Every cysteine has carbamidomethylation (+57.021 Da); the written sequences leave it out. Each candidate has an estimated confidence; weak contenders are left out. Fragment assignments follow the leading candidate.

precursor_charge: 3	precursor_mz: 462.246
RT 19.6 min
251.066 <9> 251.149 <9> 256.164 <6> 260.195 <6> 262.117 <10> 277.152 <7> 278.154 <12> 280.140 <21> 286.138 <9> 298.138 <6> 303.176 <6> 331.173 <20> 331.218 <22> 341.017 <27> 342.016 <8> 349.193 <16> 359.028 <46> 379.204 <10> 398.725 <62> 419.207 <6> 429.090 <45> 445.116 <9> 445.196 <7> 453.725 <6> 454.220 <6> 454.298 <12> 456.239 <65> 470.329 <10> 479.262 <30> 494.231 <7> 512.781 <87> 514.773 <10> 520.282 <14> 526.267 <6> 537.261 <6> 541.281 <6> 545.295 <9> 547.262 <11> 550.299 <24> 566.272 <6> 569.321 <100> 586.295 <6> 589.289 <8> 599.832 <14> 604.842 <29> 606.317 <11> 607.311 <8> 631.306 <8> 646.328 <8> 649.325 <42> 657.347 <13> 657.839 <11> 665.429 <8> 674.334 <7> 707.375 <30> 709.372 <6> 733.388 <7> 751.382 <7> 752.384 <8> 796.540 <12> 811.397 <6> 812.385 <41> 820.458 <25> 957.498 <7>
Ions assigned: 280.140 [int(AAH)]; 286.138 [b3]; 349.193 [y2]; 456.239 [precursor-H2O^3]; 479.262 [y8^2]; 514.773 [y9^2]; 547.262 [b6-H2O]; 550.299 [y10^2]; 589.289 [y5-NH3]; 599.832 [y11^2]; 606.317 [y5]; 657.347 [y12^2]; 707.375 [y6]; 820.458 [y7]; 957.498 [y8]
Top candidate: ADVAAHITGTVW[Oxidation]K
ID confidence: moderate, 75%
Next best: something else (very weak, 25%)
Precursor neutral mass: 1383.716 Da

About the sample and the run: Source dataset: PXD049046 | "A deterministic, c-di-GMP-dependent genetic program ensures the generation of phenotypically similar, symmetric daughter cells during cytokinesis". Species: Myxococcus xanthus. The sample: material: cells; treatment: biotin 100 µM and cephalexin 35 µg/ml; time: 4 h; medium: 1% CTT liquid medium; extract: streptavidin enrichment of biotinylated proteins, on-bead tryptic digest. Proteins were digested with trypsin. The peptide ions were fragmented by HCD; the mass spectrometer was Orbitrap Exploris 480.